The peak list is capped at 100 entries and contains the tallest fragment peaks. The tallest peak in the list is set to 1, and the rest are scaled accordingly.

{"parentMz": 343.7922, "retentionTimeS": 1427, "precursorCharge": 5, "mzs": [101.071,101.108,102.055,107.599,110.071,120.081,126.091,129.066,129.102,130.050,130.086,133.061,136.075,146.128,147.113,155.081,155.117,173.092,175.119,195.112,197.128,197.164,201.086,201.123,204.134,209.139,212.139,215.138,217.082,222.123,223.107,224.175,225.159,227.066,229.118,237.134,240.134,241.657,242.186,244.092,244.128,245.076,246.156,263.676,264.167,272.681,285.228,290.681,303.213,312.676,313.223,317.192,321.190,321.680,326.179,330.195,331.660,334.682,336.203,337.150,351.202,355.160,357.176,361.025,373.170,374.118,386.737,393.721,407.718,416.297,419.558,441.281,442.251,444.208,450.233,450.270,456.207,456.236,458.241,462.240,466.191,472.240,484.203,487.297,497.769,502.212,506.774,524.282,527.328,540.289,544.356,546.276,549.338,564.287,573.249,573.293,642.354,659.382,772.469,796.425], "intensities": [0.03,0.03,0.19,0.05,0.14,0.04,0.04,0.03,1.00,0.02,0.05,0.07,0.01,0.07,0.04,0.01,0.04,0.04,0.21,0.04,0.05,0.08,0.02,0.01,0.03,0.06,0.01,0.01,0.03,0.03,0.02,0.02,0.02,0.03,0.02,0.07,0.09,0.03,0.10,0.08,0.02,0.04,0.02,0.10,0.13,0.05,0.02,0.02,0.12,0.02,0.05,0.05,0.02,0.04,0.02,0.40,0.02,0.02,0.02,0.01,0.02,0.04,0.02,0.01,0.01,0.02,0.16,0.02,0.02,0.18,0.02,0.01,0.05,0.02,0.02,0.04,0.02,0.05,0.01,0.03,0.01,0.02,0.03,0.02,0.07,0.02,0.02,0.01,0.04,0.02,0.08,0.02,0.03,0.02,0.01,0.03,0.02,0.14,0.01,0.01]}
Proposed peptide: KIAEKDEELDQLKR
Estimated probability: 50%
Also possible: KIAEKDEEIDQLKR 50%
I/L variants: identical fragment masses.
Neutral mass: 1713.925 Da
Labelled peaks (top candidate): 330.20 [y(5)²⁺], 175.12 [y(1)], 102.06 [imm E], 416.30 [y(3)], 386.74 [y(6)²⁺], 659.38 [y(5)], 264.17 [y(4)-NH3²⁺], 303.21 [y(2)], 242.19 [b(2)], 544.36 [y(4)], 442.25 [y(7)-H2O²⁺], 272.68 [y(4)²⁺], 313.22 [b(3)], 355.16 [EKD-H2O internal], 527.33 [y(4)-NH3], 321.68 [y(5)-NH3²⁺], 101.07 [imm Q], 101.11 [a(1)], 573.29 [y(9)²⁺], 407.72 [b(7)²⁺], 564.29 [y(9)-H2O²⁺], 321.19 [y(5)-H2O²⁺], 444.21 [AEKD internal], 472.24 [b(8)²⁺], 357.18 [LDQ internal], 224.18 [b(2)-H2O], 225.16 [b(2)-NH3], 334.68 [b(6)-NH3²⁺], 642.35 [y(5)-NH3], 285.23 [a(3)], 502.21 [EKDE internal], 506.77 [y(8)-H2O²⁺], 374.12 [DEE internal], 373.17 [EKD internal], 796.43 [b(7)-H2O], 772.47 [y(6)]

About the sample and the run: Sample species: Homo sapiens. Sample details: method: strong cation exchange fractionation; extract: strong cation exchange peptide fraction; fraction: SCX fraction X. Digested with trypsin. Peptide fragmentation: HCD.